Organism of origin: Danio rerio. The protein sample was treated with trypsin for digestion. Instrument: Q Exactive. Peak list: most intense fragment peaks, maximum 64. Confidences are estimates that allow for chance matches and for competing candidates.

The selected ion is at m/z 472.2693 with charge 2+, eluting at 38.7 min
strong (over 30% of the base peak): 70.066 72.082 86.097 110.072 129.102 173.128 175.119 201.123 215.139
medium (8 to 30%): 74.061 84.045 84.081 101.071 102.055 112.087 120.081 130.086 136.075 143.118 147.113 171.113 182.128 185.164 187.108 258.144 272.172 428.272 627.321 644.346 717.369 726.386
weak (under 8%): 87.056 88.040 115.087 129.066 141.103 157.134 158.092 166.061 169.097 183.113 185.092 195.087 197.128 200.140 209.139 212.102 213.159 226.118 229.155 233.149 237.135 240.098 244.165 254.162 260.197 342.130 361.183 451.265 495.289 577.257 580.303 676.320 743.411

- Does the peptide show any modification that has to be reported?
  None to report.

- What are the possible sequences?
  SLVTDRPR
Probability: 0.98

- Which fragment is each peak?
  - 70.066: imm. P
- 72.082: imm. V
- 74.061: imm. T
- 86.097: imm. L/I
- 88.040: imm. D
- 112.087: imm. R-17
- 158.092: y1-17
- 173.128: a2
- 175.119: y1
- 183.113: b2-18
- 185.164: int. LV-28
- 201.123: b2
- 213.159: int. LV
- 254.162: y2-18
- 272.172: y2
- 428.272: y3
- 627.321: y5-17
- 644.346: y5
- 726.386: y6-17
- 743.411: y6

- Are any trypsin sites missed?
  None present.